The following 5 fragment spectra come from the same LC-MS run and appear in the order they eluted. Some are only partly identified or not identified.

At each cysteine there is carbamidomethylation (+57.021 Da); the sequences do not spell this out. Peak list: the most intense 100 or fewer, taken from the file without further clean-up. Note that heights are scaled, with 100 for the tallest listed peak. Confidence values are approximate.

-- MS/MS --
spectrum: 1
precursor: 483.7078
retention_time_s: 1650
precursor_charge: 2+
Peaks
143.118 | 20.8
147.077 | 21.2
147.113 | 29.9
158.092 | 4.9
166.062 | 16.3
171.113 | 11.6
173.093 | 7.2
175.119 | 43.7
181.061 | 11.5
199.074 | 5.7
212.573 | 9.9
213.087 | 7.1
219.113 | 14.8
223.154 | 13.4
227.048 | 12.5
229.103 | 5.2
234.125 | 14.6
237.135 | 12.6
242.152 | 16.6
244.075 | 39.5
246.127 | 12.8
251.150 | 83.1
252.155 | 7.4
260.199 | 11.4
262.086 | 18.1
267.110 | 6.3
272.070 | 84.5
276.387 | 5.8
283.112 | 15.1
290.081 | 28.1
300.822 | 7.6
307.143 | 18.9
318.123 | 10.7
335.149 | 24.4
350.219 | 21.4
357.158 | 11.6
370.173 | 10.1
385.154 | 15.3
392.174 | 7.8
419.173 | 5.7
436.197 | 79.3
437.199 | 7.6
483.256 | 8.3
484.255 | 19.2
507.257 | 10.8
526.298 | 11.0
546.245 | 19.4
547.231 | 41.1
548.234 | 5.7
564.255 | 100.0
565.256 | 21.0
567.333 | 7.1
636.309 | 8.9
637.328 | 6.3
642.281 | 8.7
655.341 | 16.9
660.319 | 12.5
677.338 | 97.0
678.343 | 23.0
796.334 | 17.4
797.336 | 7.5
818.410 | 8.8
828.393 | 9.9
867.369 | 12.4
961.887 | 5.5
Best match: ECLQTCR (prob. 0.90)
Annotation: 175.119 = y(1) +R, 335.149 = y(2) +C, 436.197 = y(3) +T, 564.255 = y(4) +Q, 677.338 = y(5) +L, 290.081 = b(2) +EC, 158.092 = y(1)-17, 318.123 = y(2)-17, 419.173 = y(3)-17, 546.245 = y(4)-18, 547.231 = y(4)-17, 660.319 = y(5)-17, 272.070 = b(2)-18, 385.154 = b(3)-18, 262.086 = a(2), 242.152 = int LQ, 437.199 = y(3) 13C, 548.234 = y(4)-17 13C, 565.256 = y(4) 13C, 678.343 = y(5) 13C

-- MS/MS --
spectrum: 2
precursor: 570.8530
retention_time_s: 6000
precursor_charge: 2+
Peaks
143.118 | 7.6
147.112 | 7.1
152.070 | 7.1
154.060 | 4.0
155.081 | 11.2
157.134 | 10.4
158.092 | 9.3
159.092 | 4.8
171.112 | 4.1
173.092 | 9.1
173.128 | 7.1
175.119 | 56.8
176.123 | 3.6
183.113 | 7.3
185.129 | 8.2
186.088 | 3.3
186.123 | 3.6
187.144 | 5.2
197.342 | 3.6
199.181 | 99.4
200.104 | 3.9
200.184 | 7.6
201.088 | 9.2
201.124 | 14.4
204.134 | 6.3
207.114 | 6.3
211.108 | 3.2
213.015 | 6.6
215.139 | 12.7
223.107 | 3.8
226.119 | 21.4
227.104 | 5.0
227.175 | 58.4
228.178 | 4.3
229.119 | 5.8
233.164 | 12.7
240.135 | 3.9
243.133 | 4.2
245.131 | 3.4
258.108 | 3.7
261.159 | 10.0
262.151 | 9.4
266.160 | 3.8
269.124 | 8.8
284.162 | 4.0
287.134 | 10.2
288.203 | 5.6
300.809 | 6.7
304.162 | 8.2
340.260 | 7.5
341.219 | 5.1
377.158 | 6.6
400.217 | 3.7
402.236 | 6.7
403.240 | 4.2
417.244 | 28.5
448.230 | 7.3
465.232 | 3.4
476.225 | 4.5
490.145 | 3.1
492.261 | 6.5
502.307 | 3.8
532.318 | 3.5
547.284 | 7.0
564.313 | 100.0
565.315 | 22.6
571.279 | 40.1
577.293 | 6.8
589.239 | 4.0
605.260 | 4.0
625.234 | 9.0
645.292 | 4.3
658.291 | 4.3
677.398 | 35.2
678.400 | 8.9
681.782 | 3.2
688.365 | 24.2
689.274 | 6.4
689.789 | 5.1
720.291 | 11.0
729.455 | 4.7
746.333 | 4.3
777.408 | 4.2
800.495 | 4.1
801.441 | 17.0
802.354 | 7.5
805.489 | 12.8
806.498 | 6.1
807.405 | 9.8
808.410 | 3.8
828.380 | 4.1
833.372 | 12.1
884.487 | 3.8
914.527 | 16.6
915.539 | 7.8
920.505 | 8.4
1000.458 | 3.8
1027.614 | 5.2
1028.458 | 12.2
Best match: ILLLGEAQVGK (prob. 0.85)
Annotation: 147.112 = y(1) +K, 204.134 = y(2) +G, 502.307 = y(5) +AQV, 688.365 = y(7) +GE, 801.441 = y(8) +L, 914.527 = y(9) +L, 1027.614 = y(10) +L, 227.175 = b(2) +IL, 340.260 = b(3) +L, 186.123 = y(2)-18, 199.181 = a(2), 258.108 = int GEA, 200.184 = a(2) 13C, 228.178 = b(2) 13C

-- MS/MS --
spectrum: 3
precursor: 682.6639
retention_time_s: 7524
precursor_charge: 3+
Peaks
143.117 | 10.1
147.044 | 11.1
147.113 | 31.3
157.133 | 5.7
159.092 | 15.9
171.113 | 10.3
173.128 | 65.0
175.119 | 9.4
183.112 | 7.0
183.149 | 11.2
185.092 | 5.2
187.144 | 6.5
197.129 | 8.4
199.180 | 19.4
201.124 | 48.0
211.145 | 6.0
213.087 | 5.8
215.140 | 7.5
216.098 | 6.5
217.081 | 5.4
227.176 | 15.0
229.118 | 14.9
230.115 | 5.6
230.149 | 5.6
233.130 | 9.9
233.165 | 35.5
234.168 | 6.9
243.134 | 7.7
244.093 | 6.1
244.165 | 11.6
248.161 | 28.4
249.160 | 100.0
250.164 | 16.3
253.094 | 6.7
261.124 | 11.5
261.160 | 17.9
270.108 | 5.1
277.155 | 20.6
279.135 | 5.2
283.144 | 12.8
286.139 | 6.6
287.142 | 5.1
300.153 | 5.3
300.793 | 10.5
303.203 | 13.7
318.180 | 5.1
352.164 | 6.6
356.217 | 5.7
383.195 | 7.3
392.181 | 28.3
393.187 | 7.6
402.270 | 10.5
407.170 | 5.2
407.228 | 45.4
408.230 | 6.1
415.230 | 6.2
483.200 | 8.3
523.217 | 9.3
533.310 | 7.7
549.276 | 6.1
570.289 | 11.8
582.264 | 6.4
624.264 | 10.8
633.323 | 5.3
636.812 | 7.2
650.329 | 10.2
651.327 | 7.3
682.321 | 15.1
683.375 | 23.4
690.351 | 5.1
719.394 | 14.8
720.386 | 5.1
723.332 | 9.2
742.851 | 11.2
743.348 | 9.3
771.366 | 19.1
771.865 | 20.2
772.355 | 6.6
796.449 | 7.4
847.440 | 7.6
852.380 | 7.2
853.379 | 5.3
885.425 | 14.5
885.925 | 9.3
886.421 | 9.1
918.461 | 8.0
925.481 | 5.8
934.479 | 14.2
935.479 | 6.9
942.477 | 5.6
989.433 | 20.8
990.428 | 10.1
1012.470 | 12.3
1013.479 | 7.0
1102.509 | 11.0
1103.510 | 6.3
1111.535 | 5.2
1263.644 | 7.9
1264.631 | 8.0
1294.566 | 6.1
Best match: unidentified

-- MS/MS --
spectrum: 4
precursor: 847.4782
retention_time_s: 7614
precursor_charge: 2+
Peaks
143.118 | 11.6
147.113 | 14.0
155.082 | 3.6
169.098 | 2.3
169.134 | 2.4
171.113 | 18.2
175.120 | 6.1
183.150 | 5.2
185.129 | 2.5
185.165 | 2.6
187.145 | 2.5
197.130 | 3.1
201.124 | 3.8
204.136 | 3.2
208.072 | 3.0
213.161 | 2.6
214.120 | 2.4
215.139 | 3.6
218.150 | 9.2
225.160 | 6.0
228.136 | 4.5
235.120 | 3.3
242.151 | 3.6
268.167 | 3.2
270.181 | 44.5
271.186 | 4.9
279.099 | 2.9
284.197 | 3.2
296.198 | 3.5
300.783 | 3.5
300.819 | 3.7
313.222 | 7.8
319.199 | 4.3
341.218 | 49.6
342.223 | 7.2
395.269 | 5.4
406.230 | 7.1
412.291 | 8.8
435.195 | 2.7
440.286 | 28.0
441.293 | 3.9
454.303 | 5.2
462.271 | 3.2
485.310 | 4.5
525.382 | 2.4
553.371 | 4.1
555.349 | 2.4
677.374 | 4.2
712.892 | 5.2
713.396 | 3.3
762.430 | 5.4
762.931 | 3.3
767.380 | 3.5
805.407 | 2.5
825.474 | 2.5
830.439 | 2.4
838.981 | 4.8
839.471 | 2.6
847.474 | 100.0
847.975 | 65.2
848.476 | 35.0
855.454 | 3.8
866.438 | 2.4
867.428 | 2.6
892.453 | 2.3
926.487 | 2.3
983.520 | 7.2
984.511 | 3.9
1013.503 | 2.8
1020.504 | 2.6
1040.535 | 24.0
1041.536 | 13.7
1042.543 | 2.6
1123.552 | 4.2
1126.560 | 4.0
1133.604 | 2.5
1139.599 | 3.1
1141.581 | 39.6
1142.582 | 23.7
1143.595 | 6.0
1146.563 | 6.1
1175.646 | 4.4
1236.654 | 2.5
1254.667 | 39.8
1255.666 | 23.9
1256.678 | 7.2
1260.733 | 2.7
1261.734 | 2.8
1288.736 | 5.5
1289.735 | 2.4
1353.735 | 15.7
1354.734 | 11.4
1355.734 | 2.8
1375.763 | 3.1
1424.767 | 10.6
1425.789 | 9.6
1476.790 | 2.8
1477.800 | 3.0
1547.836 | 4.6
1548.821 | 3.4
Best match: VVAALVGFLYDTGALGK (prob. 0.35)
Annotation: 147.113 = y(1) +K, 204.136 = y(2) +G, 1141.581 = y(11), 1353.735 = y(13) +LV, 677.374 = y(13)(2+), 1424.767 = y(14) +A, 712.892 = y(14)(2+), 270.181 = b(3) +VVA, 341.218 = b(4) +A, 454.303 = b(5) +L, 553.371 = b(6) +V, 1547.836 = b(16), 1477.800 = y(15)-18, 313.222 = a(4), 847.474 = p(2+), 242.151 = int VAA, 284.197 = int ALV, 271.186 = b(3) 13C, 342.223 = b(4) 13C, 713.396 = y(14)(2+) 13C, 847.975 = p(2+) 13C, 848.476 = p(2+) 13C2, 1142.582 = y(11) 13C, 1143.595 = y(11) 13C2, 1354.734 = y(13) 13C, 1355.734 = y(13) 13C2

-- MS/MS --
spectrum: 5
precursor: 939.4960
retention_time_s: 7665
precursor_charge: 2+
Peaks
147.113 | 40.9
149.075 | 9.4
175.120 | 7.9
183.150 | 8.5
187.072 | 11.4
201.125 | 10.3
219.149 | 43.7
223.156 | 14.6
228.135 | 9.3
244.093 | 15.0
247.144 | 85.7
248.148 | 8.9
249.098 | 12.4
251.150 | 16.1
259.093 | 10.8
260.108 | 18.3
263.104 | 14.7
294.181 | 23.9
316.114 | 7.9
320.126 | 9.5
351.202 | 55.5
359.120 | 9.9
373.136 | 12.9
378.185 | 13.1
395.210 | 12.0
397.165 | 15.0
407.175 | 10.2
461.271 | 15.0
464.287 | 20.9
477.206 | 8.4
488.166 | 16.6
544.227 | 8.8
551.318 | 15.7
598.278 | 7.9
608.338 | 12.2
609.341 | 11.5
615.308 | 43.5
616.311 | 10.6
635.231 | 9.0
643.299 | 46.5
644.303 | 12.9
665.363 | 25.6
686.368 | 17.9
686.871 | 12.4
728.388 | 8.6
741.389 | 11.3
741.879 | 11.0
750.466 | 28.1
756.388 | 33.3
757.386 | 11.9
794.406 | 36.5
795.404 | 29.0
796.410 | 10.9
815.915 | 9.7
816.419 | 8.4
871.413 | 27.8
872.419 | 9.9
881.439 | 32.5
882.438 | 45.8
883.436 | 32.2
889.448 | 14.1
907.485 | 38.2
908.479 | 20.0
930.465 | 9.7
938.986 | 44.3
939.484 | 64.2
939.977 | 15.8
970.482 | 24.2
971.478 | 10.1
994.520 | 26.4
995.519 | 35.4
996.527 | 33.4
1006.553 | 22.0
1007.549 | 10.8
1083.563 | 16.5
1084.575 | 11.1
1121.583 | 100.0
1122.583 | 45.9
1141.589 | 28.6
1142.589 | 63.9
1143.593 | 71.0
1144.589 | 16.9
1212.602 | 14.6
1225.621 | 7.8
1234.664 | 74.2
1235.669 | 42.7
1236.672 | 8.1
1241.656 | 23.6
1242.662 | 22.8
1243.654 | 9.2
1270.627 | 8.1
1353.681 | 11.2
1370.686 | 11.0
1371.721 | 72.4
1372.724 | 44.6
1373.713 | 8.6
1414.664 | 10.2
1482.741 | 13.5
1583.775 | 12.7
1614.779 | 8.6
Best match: none found
Some peaks fit a peptide that may have been co-isolated: FDGGEEVFLSGEFNSLK, 2+, precursor 937.94. Ions: 147.113 = y(1), 263.104 = b(2), 320.126 = b(3), 461.271 = y(4), 608.338 = y(5), 635.231 = b(6), 794.406 = y(7), 881.439 = y(8), 994.520 = y(9), 1141.589 = y(10)

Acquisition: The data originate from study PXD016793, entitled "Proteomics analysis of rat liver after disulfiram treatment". The sample originates from Rattus norvegicus. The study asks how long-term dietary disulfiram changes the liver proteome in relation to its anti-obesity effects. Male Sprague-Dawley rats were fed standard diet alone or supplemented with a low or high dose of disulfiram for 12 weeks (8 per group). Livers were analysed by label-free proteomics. Conditions of this sample: strain: Sprague-Dawley; material: liver; treatment: disulfiram; dose: 100 mg/kg body weight; medium: standard diet; time: 12 weeks. Proteins were subjected to digestion with trypsin. Instrument used: Q Exactive. Fragmentation used: HCD.